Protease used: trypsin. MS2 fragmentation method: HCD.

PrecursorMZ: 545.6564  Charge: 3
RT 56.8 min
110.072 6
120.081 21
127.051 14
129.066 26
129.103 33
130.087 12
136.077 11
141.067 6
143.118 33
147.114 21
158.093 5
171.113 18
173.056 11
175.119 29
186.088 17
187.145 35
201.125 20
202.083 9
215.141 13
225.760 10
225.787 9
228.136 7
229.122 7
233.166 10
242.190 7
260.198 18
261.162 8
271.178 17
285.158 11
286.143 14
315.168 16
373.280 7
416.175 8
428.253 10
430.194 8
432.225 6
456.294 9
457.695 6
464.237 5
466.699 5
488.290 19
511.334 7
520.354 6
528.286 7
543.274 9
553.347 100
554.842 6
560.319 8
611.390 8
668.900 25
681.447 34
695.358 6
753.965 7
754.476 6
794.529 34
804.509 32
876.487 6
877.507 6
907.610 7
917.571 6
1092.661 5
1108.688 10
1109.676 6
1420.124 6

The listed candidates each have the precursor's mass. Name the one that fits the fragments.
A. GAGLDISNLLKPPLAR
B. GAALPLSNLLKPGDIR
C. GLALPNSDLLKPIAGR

Choose A, GAGLDISNLLKPPLAR.

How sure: 0.99
Explained peaks: y5 553.347, y6 681.447, y7 794.529, y1 175.119, b2 129.066, y12^2 668.900, b3 186.088, int(ISN) 315.168, int(GLD) 286.143, y10 1108.688, int(ISNL) 428.253, y4 456.294, y11^2 611.390, int(DISN) 430.194, y9^2 511.334, y8 907.610, y14^2 753.965, y10^2 554.842, a3 158.093